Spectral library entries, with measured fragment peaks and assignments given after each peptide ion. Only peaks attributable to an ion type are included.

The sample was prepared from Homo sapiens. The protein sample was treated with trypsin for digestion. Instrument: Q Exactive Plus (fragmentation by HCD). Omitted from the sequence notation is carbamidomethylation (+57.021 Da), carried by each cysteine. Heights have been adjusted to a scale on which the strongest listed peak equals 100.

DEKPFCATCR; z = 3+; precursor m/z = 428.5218
102.06|6 "imm(E)"
120.08|35 "imm(F)"
133.04|38 "imm(C(cam))"
157.11|7 "y1-H2O"
158.09|7 "y1-NH3"
175.12|100 "y1"
217.08|32 "a2"
335.15|12 "y2"
436.19|44 "y3"
456.19|6 "y7++"
507.24|53 "y4"
617.29|8 "b5"
667.26|21 "y5"
814.34|7 "y6"
911.38|8 "y7"
ID confidence: 0.99

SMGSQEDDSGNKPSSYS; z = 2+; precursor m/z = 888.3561
101.07|18 "imm(Q)"
136.08|63 "imm(Y)"
191.08|100 "a2"
219.08|71 "b2"
251.10|19 "y2-H2O"
255.11|11 "GSQ-H2O internal"
269.11|16 "y2"
273.12|15 "GSQ internal"
276.10|54 "b3"
363.13|19 "b4"
435.19|12 "PSSY internal"
540.23|61 "y5"
668.31|23 "y6"
698.28|11 "y13-H2O++"
926.41|38 "y9"
1041.44|18 "y10"
1156.47|47 "y11"
1285.52|52 "y12"
1396.55|13 "y13-NH3"
1557.60|14 "y15"
ID confidence: 0.99

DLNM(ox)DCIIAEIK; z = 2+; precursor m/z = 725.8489
102.06|10 "imm(E)"
129.10|15 "y1-H2O"
130.09|33 "y1-NH3"
147.11|54 "y1"
157.13|13 "IA-CO internal"
185.13|18 "IA internal"
200.14|11 "LN-CO internal"
201.12|100 "a2"
228.13|16 "LN internal"
229.12|49 "b2"
260.20|20 "y2"
343.16|15 "b3"
460.28|18 "y4"
573.36|11 "y5"
846.47|16 "y7"
961.50|16 "y8"
ID confidence: 0.99